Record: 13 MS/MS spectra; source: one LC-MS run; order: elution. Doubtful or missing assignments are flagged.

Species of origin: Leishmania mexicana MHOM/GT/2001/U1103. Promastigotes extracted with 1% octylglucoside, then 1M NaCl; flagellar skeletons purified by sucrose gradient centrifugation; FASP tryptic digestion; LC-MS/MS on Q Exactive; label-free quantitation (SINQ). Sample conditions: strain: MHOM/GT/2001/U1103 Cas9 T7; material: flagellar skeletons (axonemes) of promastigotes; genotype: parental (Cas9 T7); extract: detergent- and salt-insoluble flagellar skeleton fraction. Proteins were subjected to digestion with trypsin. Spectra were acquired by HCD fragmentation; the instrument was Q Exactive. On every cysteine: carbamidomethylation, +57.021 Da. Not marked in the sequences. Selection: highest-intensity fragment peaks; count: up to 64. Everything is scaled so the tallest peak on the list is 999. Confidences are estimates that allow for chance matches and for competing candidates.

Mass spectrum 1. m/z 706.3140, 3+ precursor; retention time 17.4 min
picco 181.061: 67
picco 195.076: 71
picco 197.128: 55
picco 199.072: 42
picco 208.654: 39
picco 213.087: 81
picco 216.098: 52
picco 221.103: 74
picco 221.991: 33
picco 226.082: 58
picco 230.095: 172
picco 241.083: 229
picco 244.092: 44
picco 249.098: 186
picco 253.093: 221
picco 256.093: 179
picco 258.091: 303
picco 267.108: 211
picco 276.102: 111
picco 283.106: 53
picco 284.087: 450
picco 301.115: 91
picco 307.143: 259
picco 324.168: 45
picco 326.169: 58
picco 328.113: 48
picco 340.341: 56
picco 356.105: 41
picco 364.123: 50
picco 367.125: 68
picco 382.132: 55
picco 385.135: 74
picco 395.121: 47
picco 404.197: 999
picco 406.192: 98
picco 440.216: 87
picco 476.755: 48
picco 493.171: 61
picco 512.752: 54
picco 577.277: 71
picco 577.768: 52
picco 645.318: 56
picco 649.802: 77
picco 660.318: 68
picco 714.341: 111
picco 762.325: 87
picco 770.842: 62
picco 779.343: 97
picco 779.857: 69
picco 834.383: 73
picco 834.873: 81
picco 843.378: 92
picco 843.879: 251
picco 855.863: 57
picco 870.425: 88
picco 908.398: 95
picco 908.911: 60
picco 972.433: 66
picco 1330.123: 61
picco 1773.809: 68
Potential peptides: unassigned

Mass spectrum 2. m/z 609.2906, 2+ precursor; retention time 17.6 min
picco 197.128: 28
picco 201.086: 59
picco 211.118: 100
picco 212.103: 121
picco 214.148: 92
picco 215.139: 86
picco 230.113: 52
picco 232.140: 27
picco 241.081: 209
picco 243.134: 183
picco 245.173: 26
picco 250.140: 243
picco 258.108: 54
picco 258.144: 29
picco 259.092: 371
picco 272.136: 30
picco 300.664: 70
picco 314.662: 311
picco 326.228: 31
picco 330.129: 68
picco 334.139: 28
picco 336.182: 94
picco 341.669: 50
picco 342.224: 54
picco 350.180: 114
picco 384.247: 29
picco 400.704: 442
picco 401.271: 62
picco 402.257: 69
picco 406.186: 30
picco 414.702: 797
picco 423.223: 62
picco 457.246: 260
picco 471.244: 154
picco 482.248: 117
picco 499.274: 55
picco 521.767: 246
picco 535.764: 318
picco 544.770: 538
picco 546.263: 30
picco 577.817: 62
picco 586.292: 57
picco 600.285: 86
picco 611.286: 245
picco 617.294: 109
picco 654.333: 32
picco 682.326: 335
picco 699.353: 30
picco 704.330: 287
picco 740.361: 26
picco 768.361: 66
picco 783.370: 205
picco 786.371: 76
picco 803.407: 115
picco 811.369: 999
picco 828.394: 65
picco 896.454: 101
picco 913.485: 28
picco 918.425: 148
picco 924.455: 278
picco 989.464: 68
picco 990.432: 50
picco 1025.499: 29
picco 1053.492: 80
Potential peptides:
1) ARRDEAELEE (almost certain)
Calculated monoisotopic mass: 1216.5684 Da | Precursor error: -1.4 ppm | Bond coverage: 8 of 9 | Stretches of unproven order: A1-R2
Fragment matches: internal EA (201.086), b2-NH3 (211.118), internal EL-CO (215.139), internal EL (243.134), y2-H2O (259.092), internal RD (272.136), b5^2 (314.662), internal EAE (330.129), b6-NH3^2 (341.669), b6^2 (350.180), b3 (384.247), b7-NH3^2 (406.186), b7^2 (414.702), b8^2 (471.244), b4-NH3 (482.248), b4 (499.274), b9^2 (535.764), p-H2O^2 (600.285), b5-NH3 (611.286), b6-NH3 (682.326), b6 (699.353), b7-NH3 (811.369), b7 (828.394), b8-NH3 (924.455), y8 (990.432), b9-NH3 (1053.492)
Looks chimeric with: ASAADVSAANEGR/2 at m/z 609.79, with b3 (230.113), y2 (232.140), y5 (546.263), y7 (704.330), y9 (918.425), y10 (989.464)

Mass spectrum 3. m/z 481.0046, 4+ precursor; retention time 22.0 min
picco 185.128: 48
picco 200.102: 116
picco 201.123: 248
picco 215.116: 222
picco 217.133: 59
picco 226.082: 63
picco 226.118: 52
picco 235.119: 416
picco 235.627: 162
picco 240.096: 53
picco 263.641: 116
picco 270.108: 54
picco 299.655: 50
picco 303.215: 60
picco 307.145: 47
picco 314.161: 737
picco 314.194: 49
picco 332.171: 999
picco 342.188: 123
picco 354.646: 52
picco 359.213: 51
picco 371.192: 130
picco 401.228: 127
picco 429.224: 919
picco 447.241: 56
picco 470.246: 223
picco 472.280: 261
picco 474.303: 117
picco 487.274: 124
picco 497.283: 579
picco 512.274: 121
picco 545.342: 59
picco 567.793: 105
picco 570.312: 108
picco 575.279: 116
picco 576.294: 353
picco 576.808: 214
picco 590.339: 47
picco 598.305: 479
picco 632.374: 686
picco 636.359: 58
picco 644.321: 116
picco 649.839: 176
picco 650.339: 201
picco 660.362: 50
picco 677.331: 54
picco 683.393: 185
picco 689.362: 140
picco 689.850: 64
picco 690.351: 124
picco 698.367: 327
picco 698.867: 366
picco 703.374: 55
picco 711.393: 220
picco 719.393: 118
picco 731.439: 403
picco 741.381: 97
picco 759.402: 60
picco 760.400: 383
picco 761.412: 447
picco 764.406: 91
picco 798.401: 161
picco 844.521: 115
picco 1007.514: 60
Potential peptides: no confident match

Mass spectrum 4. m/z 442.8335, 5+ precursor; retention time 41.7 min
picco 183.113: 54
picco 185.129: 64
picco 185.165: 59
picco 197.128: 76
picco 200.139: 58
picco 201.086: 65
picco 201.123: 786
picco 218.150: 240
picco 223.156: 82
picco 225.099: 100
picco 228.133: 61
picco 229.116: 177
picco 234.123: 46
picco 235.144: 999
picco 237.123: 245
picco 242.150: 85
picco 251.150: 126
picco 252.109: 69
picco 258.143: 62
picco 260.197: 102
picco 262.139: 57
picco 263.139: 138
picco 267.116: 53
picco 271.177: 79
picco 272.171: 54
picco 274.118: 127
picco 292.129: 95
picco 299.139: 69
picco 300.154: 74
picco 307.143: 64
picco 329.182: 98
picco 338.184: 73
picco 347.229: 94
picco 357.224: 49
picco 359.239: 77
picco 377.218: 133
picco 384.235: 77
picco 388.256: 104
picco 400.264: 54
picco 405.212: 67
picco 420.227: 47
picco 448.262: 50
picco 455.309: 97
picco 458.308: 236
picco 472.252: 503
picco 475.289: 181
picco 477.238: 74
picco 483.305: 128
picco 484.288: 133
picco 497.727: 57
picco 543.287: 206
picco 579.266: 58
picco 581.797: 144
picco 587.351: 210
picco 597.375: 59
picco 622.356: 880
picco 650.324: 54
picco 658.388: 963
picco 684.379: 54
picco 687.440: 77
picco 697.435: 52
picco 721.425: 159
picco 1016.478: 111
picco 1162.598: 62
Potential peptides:
1) TYYNHITHNNLEIIHSLK (about even)
Fragment matches: a2 (237.123), y2 (260.197), y3 (347.229), y4 (484.288), y5 (597.375)
Looks chimeric with: YVFSGIAK/2 at m/z 442.75, with y2 (218.150), b2 (263.139), y4 (388.256), y5 (475.289), y6 (622.356), y7 (721.425)

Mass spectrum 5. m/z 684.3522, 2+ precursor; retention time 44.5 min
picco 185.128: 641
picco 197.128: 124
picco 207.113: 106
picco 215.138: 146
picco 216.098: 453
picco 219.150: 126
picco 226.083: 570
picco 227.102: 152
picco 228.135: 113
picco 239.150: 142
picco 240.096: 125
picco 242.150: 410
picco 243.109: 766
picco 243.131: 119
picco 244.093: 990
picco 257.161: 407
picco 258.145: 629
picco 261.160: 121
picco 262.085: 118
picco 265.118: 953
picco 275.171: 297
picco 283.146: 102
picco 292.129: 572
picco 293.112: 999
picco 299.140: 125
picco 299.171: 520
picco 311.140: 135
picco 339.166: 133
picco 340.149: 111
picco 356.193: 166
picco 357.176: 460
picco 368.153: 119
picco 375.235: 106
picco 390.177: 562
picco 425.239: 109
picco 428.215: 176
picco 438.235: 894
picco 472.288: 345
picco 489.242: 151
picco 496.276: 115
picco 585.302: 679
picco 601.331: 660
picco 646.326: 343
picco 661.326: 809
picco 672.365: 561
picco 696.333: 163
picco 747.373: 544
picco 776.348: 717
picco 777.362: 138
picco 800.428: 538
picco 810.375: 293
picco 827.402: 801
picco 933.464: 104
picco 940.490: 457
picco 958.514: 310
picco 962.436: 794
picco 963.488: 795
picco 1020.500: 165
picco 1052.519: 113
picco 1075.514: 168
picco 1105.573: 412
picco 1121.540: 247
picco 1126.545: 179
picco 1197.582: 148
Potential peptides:
1) GIAYYQAPELSR (almost certain)
Calculated monoisotopic mass: 1366.6881 Da | Precursor error: +1.3 ppm | Bond coverage: 7 of 11 | Stretches of unproven order: G1-I2, P8-E9, L10-R12
Fragment matches: b3 (242.150), y3 (375.235), y5 (601.331), y6 (672.365), b6 (696.333), y7 (800.428), y8 (963.488), y9 (1126.545), y10 (1197.582)
Looks chimeric with: ALNEINQFYQK/2 at m/z 684.35, with b2 (185.128), y2 (275.171), b3 (299.171), b4 (428.215), y3 (438.235), y4 (585.302), y6 (827.402), y7 (940.490)

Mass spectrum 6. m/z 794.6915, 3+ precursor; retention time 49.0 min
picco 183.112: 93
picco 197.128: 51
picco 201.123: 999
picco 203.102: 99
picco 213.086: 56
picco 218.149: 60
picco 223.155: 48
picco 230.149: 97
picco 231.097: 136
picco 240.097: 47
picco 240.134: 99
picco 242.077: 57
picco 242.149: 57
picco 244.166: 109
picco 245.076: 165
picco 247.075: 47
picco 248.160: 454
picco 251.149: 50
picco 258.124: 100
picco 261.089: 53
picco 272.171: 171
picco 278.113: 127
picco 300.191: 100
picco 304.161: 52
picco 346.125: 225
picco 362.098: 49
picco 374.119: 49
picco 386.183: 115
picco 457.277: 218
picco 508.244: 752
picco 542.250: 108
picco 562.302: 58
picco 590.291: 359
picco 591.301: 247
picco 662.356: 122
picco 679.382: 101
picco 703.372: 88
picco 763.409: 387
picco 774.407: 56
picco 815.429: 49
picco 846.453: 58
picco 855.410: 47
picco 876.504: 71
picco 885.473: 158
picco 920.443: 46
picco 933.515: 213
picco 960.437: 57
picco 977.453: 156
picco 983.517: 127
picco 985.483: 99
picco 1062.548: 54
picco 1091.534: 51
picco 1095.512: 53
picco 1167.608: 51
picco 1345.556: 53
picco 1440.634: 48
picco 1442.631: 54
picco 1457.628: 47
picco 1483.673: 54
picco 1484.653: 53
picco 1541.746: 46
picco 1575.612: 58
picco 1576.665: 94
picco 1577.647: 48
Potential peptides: none found

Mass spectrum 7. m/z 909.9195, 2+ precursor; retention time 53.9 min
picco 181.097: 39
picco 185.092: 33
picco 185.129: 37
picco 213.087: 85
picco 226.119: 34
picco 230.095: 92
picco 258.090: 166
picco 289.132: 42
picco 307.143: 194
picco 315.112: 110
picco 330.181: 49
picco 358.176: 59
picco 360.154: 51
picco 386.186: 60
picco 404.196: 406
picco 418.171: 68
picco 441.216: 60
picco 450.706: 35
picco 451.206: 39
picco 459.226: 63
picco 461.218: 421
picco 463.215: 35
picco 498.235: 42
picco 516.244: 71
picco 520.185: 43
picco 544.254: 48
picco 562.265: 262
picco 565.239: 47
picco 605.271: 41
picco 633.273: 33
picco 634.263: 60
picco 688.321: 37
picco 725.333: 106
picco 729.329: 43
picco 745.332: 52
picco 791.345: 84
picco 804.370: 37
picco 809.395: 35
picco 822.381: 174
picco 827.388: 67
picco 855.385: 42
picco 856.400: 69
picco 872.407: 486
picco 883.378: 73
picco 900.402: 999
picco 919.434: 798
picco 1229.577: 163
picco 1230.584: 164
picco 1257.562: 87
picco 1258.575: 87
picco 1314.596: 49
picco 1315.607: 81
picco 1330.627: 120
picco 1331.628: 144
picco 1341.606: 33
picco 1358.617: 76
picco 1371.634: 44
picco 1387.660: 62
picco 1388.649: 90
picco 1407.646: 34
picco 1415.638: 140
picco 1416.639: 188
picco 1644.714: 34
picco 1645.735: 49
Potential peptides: unknown

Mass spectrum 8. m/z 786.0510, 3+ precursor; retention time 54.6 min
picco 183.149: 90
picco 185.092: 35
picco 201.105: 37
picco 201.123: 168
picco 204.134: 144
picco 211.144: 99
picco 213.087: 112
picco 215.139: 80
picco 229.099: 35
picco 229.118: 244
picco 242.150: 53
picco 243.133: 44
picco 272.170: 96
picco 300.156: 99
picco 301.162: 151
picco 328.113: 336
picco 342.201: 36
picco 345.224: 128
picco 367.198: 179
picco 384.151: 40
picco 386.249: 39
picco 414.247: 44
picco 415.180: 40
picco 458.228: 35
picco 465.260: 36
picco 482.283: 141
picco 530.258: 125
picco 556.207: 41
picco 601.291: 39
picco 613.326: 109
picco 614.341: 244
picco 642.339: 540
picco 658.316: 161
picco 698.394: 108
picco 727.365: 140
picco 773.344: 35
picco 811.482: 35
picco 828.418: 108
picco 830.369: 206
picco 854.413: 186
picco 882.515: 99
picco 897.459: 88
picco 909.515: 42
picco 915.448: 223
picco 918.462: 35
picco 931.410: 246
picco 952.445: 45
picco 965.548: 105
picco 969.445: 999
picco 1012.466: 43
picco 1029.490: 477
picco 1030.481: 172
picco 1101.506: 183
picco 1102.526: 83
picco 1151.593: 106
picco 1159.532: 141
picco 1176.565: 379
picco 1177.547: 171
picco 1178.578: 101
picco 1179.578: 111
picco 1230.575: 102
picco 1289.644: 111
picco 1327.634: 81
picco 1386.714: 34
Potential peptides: unknown
A peptide near this m/z would explain some peaks: LDIEGLTGDGAYYGK/2 at m/z 786.38, with y2 (204.134), b2 (229.118), b3 (342.201), y3 (367.198), y4 (530.258), y6 (658.316), y7 (773.344), y8 (830.369), y9 (931.410)

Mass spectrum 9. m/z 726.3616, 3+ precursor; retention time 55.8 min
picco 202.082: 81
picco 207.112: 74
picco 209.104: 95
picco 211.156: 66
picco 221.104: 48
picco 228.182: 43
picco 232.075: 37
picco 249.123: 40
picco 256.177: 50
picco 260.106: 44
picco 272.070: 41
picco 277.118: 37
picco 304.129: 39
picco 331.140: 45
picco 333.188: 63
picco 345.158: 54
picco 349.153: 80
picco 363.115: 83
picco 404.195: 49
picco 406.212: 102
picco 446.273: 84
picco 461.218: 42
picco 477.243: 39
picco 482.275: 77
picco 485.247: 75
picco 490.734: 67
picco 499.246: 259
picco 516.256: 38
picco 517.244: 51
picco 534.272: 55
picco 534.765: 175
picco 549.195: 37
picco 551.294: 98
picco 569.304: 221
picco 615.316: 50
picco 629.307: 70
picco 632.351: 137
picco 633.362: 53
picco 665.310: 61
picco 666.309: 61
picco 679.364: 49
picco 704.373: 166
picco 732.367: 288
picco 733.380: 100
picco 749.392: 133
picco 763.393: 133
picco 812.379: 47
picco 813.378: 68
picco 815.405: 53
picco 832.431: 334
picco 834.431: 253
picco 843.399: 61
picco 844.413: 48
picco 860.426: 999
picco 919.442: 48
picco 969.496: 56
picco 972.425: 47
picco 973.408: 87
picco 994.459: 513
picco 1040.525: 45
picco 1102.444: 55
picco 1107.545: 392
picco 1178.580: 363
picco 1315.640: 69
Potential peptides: unassigned
A peptide near this m/z would explain some peaks: NSFECFMQCVK/2 at m/z 725.30, with b2 (202.082), b3 (349.153), y3 (406.212), y4 (534.272), y5 (665.310), y6 (812.379)

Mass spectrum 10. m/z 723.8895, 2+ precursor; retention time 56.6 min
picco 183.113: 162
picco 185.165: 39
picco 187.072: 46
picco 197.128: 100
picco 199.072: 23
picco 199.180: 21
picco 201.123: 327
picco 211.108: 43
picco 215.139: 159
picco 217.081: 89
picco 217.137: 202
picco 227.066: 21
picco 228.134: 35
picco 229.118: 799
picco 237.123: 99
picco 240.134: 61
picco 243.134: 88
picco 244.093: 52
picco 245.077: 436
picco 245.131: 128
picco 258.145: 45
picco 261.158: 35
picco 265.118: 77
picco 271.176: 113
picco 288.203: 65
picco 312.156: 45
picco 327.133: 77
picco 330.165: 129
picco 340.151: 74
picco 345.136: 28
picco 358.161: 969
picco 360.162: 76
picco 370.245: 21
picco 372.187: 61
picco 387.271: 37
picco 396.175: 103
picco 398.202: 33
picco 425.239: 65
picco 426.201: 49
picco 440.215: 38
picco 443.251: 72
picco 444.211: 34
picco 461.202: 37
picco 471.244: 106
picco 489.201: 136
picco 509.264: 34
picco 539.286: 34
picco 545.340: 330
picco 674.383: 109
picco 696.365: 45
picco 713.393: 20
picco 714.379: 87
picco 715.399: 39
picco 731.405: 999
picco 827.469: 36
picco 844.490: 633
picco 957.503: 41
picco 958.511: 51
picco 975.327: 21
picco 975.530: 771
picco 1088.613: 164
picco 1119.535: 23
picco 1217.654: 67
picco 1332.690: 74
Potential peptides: none found

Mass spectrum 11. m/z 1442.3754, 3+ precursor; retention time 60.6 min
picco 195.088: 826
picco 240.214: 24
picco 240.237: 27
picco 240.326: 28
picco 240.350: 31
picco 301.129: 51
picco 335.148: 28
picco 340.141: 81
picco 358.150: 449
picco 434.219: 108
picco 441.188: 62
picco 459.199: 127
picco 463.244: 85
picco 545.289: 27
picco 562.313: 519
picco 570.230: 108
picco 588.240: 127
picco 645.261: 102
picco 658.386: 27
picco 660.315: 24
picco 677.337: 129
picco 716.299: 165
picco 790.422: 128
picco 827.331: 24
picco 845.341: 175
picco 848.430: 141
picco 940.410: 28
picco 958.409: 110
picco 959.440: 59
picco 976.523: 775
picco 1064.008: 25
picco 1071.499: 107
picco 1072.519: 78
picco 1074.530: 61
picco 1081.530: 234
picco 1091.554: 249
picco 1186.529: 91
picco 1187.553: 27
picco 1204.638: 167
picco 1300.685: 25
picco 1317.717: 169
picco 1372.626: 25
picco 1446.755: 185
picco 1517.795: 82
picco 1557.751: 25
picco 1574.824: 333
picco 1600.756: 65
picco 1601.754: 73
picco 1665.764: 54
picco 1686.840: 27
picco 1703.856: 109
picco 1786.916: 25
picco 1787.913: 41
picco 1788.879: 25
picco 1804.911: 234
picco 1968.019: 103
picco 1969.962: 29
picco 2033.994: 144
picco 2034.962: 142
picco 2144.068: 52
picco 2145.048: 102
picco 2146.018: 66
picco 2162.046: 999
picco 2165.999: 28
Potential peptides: none found

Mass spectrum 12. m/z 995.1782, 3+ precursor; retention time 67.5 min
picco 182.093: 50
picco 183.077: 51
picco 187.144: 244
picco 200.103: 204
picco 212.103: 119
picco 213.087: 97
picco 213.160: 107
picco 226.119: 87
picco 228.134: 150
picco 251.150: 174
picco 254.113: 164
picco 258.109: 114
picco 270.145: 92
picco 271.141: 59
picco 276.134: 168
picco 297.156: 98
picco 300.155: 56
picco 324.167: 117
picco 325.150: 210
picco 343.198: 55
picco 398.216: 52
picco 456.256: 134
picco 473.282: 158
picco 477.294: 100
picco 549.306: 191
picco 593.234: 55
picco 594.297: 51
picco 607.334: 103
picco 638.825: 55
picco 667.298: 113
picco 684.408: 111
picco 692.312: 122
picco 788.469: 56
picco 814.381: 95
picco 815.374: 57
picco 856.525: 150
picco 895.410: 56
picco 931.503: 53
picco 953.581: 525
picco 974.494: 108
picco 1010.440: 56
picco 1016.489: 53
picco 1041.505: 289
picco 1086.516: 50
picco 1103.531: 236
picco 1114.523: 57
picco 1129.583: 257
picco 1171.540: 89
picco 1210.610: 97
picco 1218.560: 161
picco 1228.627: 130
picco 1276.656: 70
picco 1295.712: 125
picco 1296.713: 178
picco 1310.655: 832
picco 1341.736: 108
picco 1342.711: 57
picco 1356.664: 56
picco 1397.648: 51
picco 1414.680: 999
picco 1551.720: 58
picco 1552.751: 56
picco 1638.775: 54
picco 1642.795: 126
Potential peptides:
1) VLFQPVPCTYAVAGAVPATPSLQCPPSR (about even)
Fragment matches: b2 (213.160), y4 (456.256), b6 (684.408), y9 (1041.505), y12 (1310.655)

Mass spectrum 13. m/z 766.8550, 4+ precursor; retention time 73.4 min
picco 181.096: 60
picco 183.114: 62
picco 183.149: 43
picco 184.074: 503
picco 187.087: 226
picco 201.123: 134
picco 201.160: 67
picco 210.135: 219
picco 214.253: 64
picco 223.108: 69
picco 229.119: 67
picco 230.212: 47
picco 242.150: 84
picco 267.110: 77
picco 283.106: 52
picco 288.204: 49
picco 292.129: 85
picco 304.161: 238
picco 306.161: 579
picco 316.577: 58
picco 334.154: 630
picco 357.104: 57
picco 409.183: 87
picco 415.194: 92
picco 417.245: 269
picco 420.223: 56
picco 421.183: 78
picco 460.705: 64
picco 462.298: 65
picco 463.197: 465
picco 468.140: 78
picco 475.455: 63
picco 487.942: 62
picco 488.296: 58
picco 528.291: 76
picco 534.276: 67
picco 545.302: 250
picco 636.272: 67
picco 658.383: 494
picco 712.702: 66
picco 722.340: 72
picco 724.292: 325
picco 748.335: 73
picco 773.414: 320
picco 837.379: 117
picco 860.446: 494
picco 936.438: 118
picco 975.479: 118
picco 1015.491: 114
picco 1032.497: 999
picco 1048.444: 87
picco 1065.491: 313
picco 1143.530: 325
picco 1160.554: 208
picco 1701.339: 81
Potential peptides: unassigned